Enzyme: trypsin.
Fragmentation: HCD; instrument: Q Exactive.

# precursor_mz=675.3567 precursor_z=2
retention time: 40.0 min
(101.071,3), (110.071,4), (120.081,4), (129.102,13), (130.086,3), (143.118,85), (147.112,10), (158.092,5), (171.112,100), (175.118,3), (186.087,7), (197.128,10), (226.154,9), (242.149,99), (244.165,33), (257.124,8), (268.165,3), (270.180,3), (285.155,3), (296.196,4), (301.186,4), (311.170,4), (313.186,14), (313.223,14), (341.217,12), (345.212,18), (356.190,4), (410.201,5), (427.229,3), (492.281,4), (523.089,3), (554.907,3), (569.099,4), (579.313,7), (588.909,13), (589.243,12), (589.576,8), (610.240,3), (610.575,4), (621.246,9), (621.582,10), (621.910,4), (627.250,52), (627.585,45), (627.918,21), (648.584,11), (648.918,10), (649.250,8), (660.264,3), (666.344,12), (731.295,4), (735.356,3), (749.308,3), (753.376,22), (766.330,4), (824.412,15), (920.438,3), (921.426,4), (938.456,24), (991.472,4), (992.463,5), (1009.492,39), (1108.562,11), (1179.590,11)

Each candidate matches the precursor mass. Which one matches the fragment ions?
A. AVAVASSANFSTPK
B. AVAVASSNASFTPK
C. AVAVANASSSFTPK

C

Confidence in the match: almost certain, 99%
Peak labels: y1 at 147.112 | y2 at 244.165 | y3 at 345.212 | y4 at 492.281 | y5 at 579.313 | y6 at 666.344 | y7 at 753.376 | y8 at 824.412 | y9 at 938.456 | y10 at 1009.492 | y11 at 1108.562 | y12 at 1179.590 | b2 at 171.112 | b3 at 242.149 | b4 at 341.217 | y1-18 at 129.102 | y1-17 at 130.086 | y2-18 at 226.154 | y9-18 at 920.438 | y9-17 at 921.426 | y10-17 at 992.463 | a2 at 143.118 | a4 at 313.223 | int AN-28 at 158.092 | int AN at 186.087 | int ANA at 257.124 | int VAV at 270.180 | int VAN at 285.155 | int AVAN at 356.190 | immonium F at 120.081